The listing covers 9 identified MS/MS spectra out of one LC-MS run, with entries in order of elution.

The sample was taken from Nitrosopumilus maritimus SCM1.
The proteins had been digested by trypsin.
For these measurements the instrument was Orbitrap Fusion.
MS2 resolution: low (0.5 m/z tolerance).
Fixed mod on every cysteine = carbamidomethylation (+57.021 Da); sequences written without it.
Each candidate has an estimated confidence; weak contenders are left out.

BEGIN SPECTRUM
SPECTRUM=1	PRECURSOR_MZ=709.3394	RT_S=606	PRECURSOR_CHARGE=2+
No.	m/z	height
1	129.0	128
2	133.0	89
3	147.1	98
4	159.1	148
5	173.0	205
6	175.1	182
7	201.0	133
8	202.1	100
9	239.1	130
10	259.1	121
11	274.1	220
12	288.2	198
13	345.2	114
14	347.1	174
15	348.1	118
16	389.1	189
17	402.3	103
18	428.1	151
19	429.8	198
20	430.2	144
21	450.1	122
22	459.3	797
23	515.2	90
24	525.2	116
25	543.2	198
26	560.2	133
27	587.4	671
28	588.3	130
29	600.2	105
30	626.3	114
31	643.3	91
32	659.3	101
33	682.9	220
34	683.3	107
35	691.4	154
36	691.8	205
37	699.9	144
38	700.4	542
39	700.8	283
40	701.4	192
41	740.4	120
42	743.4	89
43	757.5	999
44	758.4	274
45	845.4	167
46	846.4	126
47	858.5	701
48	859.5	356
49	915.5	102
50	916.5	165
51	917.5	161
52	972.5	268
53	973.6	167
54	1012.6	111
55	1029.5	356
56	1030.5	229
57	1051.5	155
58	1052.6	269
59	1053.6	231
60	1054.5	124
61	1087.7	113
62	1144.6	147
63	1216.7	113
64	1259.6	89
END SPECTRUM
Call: TGDDGNTGLQGNLR - 0.99
Fragment ions:
  175.1 y1
  288.2 y2
  402.3 y3
  459.3 y4
  587.4 y5
  757.5 y7
  858.5 y8
  429.8 y8(2+)
  972.5 y9
  1029.5 y10
  1144.6 y11
  1259.6 y12
  159.1 b2
  274.1 b3
  389.1 b4
  560.2 b6
  740.4 y7-NH3
  428.1 b5-H2O
  543.2 b6-NH3
  643.3 b7-H2O
  588.3 y5 13C
  758.4 y7 13C
  859.5 y8 13C
  973.6 y9 13C
  1030.5 y10 13C

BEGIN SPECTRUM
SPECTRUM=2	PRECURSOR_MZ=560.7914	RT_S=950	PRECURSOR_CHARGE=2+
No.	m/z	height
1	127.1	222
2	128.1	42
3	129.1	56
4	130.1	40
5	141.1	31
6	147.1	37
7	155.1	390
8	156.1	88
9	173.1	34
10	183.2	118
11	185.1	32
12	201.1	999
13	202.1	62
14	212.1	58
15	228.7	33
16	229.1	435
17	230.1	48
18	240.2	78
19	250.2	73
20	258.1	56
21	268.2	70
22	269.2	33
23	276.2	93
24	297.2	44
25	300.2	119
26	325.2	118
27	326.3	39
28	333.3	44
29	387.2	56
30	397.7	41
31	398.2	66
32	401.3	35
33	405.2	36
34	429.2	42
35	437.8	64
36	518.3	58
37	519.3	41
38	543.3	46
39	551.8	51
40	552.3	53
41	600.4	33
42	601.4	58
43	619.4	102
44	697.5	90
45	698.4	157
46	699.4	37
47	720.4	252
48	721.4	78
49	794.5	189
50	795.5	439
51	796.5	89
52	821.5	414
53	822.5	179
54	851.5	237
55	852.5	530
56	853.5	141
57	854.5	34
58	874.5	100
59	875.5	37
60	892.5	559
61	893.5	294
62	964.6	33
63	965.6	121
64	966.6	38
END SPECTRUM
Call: DLATTTLEEK - 0.99
Fragment ions:
  147.1 y1
  276.2 y2
  405.2 y3
  518.3 y4
  619.4 y5
  720.4 y6
  821.5 y7
  892.5 y8
  229.1 b2
  300.2 b3
  401.3 b4
  129.1 y1-H2O
  258.1 y2-H2O
  387.2 y3-H2O
  601.4 y5-H2O
  874.5 y8-H2O
  698.4 b7-H2O
  201.1 a2
  699.4 b7-H2O 13C
  721.4 y6 13C
  822.5 y7 13C
  893.5 y8 13C

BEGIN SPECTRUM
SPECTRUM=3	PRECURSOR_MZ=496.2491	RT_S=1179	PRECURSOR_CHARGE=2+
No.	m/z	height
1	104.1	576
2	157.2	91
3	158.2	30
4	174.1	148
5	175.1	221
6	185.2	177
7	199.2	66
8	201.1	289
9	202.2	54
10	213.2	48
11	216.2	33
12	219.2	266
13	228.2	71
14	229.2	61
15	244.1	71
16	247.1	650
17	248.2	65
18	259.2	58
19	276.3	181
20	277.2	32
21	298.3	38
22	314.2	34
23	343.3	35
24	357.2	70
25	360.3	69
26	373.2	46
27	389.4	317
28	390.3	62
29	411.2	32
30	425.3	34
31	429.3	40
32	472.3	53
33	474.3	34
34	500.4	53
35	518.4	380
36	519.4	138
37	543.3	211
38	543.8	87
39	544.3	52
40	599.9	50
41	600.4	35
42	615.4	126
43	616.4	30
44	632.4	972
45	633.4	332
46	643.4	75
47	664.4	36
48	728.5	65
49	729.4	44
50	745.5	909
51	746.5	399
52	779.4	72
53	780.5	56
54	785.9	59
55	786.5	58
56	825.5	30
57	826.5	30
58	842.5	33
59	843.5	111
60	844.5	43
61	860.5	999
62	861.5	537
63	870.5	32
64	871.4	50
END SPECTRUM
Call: MDLNEITR - 0.99
Fragment ions:
  175.1 y1
  276.3 y2
  389.4 y3
  518.4 y4
  632.4 y5
  745.5 y6
  860.5 y7
  247.1 b2
  360.3 b3
  474.3 b4
  157.2 y1-H2O
  259.2 y2-NH3
  500.4 y4-H2O
  615.4 y5-NH3
  728.5 y6-NH3
  842.5 y7-H2O
  843.5 y7-NH3
  219.2 a2
  390.3 y3 13C
  519.4 y4 13C
  616.4 y5-NH3 13C
  633.4 y5 13C
  746.5 y6 13C
  844.5 y7-NH3 13C
  861.5 y7 13C

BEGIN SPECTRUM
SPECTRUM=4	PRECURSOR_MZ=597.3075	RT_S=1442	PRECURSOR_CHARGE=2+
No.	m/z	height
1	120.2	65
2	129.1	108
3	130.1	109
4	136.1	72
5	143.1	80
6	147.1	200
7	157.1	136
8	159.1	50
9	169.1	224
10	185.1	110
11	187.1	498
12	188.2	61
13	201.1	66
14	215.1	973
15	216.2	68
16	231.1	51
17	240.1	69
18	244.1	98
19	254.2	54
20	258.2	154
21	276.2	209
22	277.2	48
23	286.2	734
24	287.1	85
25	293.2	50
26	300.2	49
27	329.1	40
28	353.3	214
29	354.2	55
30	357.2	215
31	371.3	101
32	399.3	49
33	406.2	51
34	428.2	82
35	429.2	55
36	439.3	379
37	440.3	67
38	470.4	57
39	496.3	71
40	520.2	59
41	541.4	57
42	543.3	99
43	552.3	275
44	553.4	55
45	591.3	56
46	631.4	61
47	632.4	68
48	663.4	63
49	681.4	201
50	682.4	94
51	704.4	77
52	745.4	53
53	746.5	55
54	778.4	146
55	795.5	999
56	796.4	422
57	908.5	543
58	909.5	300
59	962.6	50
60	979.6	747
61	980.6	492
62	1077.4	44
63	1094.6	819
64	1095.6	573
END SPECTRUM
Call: VDALNELYEK - 0.99
Fragment ions:
  147.1 y1
  276.2 y2
  439.3 y3
  552.3 y4
  681.4 y5
  795.5 y6
  908.5 y7
  979.6 y8
  1094.6 y9
  215.1 b2
  286.2 b3
  399.3 b4
  129.1 y1-H2O
  130.1 y1-NH3
  663.4 y5-H2O
  778.4 y6-NH3
  962.6 y8-NH3
  496.3 b5-NH3
  187.1 a2
  371.3 a4
  258.2 a3 or y2-H2O
  136.1 Y immonium
  440.3 y3 13C
  553.4 y4 13C
  682.4 y5 13C
  796.4 y6 13C
  909.5 y7 13C
  980.6 y8 13C
  1095.6 y9 13C

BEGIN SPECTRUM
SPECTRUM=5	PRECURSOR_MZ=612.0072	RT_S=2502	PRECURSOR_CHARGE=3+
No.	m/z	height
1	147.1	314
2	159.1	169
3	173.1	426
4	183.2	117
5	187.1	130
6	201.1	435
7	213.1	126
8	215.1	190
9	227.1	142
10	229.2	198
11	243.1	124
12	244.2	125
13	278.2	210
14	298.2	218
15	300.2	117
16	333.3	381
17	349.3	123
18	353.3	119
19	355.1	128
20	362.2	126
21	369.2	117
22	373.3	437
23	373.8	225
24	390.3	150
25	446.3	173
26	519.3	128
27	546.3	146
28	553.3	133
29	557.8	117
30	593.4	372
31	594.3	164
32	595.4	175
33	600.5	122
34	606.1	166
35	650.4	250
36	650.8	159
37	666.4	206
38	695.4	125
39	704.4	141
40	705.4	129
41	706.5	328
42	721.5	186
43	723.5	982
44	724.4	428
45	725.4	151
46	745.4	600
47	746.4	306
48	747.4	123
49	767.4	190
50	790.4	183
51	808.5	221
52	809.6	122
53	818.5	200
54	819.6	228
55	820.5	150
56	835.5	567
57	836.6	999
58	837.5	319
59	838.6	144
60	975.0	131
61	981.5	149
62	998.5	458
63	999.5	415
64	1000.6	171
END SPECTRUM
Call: QVRPELIYNQFIWK - 0.99
Fragment ions:
  147.1 y1
  333.3 y2
  446.3 y3
  593.4 y4
  721.5 y5
  835.5 y6
  998.5 y7
  723.5 b6
  362.2 b6(2+)
  836.6 b7
  704.4 y5-NH3
  706.5 b6-NH3
  606.1 precursor-H2O(3+)
  159.1 W immonium
  594.3 y4 13C
  724.4 b6 13C
  837.5 b7 13C

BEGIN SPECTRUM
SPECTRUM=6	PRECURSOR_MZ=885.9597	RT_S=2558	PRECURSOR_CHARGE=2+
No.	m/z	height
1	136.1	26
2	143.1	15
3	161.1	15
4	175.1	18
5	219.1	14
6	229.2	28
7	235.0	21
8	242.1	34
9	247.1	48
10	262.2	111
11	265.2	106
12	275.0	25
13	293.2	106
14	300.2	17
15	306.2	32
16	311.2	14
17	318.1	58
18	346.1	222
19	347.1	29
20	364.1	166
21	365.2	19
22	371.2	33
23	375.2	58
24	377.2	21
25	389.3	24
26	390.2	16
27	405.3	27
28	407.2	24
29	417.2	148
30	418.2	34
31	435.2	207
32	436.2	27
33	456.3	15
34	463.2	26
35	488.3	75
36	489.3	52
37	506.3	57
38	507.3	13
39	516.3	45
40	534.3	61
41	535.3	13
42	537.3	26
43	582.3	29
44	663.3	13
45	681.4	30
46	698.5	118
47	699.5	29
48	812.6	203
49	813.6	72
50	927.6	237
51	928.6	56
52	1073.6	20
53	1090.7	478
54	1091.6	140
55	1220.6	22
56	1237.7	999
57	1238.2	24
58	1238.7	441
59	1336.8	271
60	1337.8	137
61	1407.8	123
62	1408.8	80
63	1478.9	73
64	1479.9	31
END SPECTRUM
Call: EYAAVFYDNPILISR - 0.99
Fragment ions:
  175.1 y1
  262.2 y2
  375.2 y3
  488.3 y4
  698.5 y6
  812.6 y7
  927.6 y8
  1090.7 y9
  1237.7 y10
  1336.8 y11
  1407.8 y12
  1478.9 y13
  293.2 b2
  364.1 b3
  435.2 b4
  534.3 b5
  681.4 b6
  1220.6 y10-NH3
  275.0 b2-H2O
  346.1 b3-H2O
  417.2 b4-H2O
  516.3 b5-H2O
  265.2 a2
  407.2 a4
  506.3 a5
  136.1 Y immonium
  365.2 b3 13C
  436.2 b4 13C
  535.3 b5 13C
  699.5 y6 13C
  813.6 y7 13C
  928.6 y8 13C
  1091.6 y9 13C
  1337.8 y11 13C
  1408.8 y12 13C
  1479.9 y13 13C

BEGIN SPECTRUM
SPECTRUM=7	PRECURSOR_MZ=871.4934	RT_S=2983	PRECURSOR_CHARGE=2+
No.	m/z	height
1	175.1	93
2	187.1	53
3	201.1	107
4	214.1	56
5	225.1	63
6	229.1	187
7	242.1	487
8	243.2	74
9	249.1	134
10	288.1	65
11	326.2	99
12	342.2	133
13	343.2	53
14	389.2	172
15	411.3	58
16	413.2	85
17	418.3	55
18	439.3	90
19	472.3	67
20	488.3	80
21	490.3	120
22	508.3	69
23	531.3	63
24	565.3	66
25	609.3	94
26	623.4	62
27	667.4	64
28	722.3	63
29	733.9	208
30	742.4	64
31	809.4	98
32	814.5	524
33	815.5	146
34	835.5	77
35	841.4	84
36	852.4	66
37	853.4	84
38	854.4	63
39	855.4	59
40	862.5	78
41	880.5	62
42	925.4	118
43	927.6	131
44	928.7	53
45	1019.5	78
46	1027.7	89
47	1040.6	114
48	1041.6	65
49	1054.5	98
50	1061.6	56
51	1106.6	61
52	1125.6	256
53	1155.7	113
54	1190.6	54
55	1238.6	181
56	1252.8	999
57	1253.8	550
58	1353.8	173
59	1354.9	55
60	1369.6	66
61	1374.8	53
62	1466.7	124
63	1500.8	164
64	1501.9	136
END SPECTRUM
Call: IQFTPDLLPADILGTK - 0.99
Fragment ions:
  418.3 y4
  531.3 y5
  814.5 y8
  927.6 y9
  1040.6 y10
  1155.7 y11
  1252.8 y12
  1353.8 y13
  1500.8 y14
  242.1 b2
  389.2 b3
  490.3 b4
  815.5 b7
  288.1 y3-NH3
  225.1 b2-NH3
  472.3 b4-H2O
  214.1 a2
  862.5 precursor-H2O(2+)
  1041.6 y10 13C
  1253.8 y12 13C
  1354.9 y13 13C
  1501.9 y14 13C

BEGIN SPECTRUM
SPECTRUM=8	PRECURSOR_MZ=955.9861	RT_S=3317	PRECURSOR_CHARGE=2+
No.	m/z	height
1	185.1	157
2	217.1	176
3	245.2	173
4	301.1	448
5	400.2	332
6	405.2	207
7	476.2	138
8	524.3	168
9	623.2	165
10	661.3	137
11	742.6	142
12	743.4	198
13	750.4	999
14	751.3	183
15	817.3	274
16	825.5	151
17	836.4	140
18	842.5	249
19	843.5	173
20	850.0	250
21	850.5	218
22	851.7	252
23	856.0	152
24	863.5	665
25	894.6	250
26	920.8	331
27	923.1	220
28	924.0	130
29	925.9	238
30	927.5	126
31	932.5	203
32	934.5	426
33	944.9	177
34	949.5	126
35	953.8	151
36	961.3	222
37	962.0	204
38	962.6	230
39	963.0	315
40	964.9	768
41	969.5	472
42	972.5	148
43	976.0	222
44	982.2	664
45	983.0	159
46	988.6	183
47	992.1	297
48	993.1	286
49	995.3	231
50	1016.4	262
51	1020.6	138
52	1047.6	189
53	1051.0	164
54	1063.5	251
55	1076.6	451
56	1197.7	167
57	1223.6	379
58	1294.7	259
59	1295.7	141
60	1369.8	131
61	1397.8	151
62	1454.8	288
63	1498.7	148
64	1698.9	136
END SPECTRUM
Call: IVPFCAFNVIPEWYR - 0.99
Fragment ions:
  524.3 y3
  750.4 y5
  863.5 y6
  962.6 y7
  1076.6 y8
  1223.6 y9
  1294.7 y10
  1454.8 y11
  1698.9 y13
  850.0 y13(2+)
  949.5 b8
  932.5 b8-NH3
  1369.8 b12-H2O
  185.1 a2
  1020.6 a9
  751.3 y5 13C
  1295.7 y10 13C

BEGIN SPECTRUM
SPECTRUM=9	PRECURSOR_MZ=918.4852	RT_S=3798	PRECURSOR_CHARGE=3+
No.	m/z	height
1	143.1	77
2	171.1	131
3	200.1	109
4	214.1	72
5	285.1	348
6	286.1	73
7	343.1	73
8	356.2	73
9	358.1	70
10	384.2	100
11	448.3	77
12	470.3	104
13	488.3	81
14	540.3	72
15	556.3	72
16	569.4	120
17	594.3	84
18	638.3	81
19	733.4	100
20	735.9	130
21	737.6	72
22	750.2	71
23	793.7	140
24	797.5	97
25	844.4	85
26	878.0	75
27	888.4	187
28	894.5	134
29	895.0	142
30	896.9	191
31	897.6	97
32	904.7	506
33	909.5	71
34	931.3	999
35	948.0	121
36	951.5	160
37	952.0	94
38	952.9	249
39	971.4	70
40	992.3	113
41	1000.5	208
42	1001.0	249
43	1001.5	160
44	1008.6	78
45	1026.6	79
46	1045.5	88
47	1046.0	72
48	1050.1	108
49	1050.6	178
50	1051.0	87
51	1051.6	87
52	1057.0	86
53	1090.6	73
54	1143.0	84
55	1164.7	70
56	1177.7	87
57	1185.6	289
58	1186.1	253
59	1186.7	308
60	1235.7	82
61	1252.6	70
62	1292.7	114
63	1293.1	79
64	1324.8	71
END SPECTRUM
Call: AVNVGDVVVITNGYTNEFKGEVSLTK - 0.90
Fragment ions:
  448.3 y4
  733.4 y7
  1008.6 y9
  569.4 y10(2+)
  894.5 y16(2+)
  1000.5 y18(2+)
  1050.1 y19(2+)
  1185.6 y22(2+)
  171.1 b2
  285.1 b3
  384.2 b4
  556.3 b6
  343.1 y3-H2O
  1090.6 y20-H2O(2+)
  638.3 b7-NH3
  1164.7 b12-NH3
  143.1 a2
  356.2 a4